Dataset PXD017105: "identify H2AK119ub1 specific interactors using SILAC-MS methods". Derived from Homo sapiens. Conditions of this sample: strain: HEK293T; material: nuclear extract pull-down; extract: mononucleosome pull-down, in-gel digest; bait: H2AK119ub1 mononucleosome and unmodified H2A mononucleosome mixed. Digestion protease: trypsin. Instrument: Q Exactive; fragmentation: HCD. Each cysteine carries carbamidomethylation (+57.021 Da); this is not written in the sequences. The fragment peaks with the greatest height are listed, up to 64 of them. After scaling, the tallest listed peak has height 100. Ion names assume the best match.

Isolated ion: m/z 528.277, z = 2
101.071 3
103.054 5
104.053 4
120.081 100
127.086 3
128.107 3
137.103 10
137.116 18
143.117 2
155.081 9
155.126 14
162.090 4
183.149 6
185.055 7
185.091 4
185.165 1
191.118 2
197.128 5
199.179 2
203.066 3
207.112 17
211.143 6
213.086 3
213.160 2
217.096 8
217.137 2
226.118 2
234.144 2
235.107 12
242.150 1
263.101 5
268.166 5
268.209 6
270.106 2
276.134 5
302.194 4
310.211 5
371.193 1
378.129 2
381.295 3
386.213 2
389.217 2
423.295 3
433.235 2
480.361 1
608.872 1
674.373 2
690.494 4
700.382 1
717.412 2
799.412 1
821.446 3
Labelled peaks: 155.13 [y1]; 302.19 [y2]; 433.24 [y3]; 674.37 [y5]; 821.45 [y6]; 235.11 [b2]; 137.12 [y1-H2O]; 217.10 [b2-H2O]; 207.11 [a2]; 242.15 [int. QI]; 276.13 [int. FQ]; 389.22 [int. FQI]; 101.07 [imm(Q)]; 104.05 [imm(M)]; 120.08 [imm(F)]
Call: SFFQIMFK(+8.01)
Estimated probability: 99%
Modifications: a heavy SILAC label on K8
Explained intensity: 61%
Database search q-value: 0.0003
From protein: RNA 3'-terminal phosphate cyclase-like protein (RCL1, Q9Y2P8)
Position in protein: 333-340
Stretches of unproven order: S1-F2, Q4-I5